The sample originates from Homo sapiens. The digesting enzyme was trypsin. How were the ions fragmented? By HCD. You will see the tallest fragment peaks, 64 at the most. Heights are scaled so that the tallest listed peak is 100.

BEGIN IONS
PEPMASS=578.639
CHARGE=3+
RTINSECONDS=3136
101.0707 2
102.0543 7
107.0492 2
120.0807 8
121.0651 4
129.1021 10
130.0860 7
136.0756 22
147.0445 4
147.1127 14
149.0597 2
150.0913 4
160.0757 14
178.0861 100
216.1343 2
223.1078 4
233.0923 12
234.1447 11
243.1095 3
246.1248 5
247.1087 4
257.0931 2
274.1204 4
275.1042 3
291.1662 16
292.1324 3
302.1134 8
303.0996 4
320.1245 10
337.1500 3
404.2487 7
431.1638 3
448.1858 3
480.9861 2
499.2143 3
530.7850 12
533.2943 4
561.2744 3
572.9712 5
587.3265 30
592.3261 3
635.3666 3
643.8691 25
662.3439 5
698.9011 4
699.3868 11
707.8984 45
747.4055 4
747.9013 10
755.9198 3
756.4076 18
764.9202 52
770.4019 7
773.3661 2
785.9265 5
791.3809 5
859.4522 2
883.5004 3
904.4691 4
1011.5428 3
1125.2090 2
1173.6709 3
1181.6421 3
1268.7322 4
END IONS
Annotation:
y1+ 147.1127
y2+ 234.1447
y3+ 291.1662
y4+ 404.2487
y5+ 533.2943
y7+ 791.3809
y8+ 904.4691
y9++ 530.7850
y10++ 587.3265
y11++ 643.8691
y12++ 707.8984
y13++ 764.9202
b2+ 320.1245
b3+ 448.1858
y1-H2O+ 129.1021
y1-NH3+ 130.0860
y2-H2O+ 216.1343
y7-H2O+ 773.3661
y11-H2O+ 1268.7322
y12-NH3++ 699.3868
y13-H2O++ 755.9198
y13-NH3++ 756.4076
b2-H2O+ 302.1134
b2-NH3+ 303.0996
a1+ 178.0861
a2+ 292.1324
int(NQ) 243.1095
imm. Q 101.0707
imm. E 102.0543
imm. Y 136.0756
Best hit: (ac)-YNQLLRIEEELGSK (very strong)
Matched intensity: 75%
From protein: Alpha-enolase (ENO1, P06733)
Position in protein: 407-420
Taxon: Homo sapiens
Neutral mass: 1732.895 Da
Residues whose order the peaks leave open: none